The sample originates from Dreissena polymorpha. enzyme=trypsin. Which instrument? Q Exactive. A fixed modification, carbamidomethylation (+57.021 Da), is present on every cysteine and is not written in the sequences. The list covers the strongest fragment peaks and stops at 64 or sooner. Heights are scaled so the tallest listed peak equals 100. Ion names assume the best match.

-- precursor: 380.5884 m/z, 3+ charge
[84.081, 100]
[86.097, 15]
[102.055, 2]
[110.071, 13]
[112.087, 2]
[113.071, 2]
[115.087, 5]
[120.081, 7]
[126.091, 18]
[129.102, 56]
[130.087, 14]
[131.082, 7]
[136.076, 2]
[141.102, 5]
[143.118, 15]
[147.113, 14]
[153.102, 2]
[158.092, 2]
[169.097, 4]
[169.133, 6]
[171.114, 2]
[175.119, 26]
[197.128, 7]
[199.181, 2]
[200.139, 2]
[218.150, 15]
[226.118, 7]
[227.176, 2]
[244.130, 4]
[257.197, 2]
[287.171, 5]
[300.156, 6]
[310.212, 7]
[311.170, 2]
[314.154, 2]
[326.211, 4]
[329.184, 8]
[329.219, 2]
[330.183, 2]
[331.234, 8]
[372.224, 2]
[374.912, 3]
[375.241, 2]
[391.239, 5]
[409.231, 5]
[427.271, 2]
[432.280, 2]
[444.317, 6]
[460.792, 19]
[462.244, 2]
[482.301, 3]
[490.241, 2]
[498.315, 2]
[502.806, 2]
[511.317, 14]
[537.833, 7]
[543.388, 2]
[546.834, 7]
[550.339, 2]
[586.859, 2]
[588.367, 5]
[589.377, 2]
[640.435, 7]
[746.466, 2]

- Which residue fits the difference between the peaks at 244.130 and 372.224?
  Taking the difference yields 128.094, in agreement with lysine (K), residue mass 128.095.

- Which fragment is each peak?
  147.113	y1
218.150	y2
331.234	y3
444.317	y4
543.388	y5
640.435	y6
244.130	b2
372.224	b3
129.102	y1-H2O
130.087	y1-NH3
200.139	y2-H2O
226.118	b2-H2O
374.912	p-NH3^3
84.081	Imm-K-NH3
86.097	Imm-L/I

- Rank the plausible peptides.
  KDKKPVLIAK (very high)

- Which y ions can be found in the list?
  y1, y2, y3, y4, y5 and y6.

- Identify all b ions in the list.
  b2 and b3.

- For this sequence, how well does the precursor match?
  Computed m/z 380.5885, giving -0.4 ppm error.

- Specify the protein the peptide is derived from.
  Translation elongation factor EF1B beta/delta subunit guanine nucleotide exchange domain-containing protein (DPMN_124029, A0A9D4GVE3), residues 173 to 182.